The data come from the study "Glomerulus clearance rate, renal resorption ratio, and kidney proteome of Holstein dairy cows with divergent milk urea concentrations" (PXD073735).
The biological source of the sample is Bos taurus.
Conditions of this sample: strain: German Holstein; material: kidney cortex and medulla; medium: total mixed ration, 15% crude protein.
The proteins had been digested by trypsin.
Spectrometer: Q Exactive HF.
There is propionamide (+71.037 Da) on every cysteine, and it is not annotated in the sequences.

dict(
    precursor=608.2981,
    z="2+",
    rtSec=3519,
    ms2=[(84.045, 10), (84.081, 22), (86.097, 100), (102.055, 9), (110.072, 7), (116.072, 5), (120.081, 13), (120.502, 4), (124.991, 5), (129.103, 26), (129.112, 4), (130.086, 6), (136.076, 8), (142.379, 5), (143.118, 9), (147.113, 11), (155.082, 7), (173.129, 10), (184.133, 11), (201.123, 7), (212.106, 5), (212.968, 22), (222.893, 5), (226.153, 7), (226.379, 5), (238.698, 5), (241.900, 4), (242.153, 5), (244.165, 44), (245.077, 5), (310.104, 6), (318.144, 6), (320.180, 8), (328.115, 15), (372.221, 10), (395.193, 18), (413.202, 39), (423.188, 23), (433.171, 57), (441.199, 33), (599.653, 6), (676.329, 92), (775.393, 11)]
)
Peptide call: [-17.0265]-QESLVPGYDPK [firm]
Molecular formula: C55H82N12O19
Mass error: -0.2 ppm
Share of listed intensity explained: 77%
Bond coverage: 5 of 10
Source protein: Sodium-coupled monocarboxylate transporter 2 (SLC5A12, A7MBD8)
Species: Bos taurus
Neutral mass: 1214.582 Da
Interpreted peaks: 84.045 -> a1 | 84.081 -> imm. K-NH3 | 86.097 -> imm. L/I | 102.055 -> imm. E | 129.103 -> y1-H2O | 130.086 -> y1-NH3 | 136.076 -> imm. Y | 147.113 -> y1 | 155.082 -> int. PG | 173.129 -> int. SL-CO | 201.123 -> int. SL | 226.153 -> y2-H2O | 244.165 -> y2 | 310.104 -> b3-H2O | 318.144 -> int. PGY | 328.115 -> b3 | 413.202 -> a4 | 423.188 -> b4-H2O | 433.171 -> int. PGYD | 441.199 -> b4 | 676.329 -> y6 | 775.393 -> y7